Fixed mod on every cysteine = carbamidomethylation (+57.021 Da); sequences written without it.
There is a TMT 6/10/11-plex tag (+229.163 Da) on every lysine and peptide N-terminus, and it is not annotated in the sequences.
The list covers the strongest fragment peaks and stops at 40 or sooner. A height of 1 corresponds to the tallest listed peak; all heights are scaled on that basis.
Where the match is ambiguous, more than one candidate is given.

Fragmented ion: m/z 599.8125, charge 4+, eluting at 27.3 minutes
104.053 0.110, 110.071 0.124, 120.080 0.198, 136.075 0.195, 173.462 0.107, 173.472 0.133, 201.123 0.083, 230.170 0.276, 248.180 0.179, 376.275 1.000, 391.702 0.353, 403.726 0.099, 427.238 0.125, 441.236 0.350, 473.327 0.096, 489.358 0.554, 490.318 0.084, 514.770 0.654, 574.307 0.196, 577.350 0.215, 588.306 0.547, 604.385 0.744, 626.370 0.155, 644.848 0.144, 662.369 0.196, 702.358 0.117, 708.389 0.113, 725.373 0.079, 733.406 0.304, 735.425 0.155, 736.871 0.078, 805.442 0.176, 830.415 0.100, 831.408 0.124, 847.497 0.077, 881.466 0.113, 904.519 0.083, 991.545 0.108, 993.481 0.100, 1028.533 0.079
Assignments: [(104.053, "imm. M"), (110.071, "imm. H"), (120.080, "imm. F"), (230.170, "intact tag"), (376.275, "y1"), (391.702, "b6(2+)"), (441.236, "b7(2+)"), (489.358, "y2"), (514.770, "b8(2+)"), (588.306, "b9(2+)"), (604.385, "y3"), (644.848, "b10(2+)"), (702.358, "b11(2+)"), (725.373, "b5"), (735.425, "y4"), (736.871, "b12-H2O(2+)"), (831.408, "b14(2+)"), (881.466, "b7"), (1028.533, "b8")]
Rank 1: ETGAHGVFFLN[+0.9840]SNGMDIK [60%]; alternatively ETGAHGVFFLNSN[+0.9840]GMDIK [35%]
The fragments leave the site open.
Protein match: Probable alpha/beta-glucosidase agdC (CTHT_0050770, G0SD45)
Precursor neutral mass: 2395.221 Da

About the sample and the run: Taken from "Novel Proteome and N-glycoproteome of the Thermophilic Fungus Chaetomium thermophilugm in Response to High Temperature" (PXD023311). Material from Thermochaetoides thermophila was analysed. Proteolytic enzyme: trypsin. Fragmentation: HCD; instrument: Q Exactive Plus.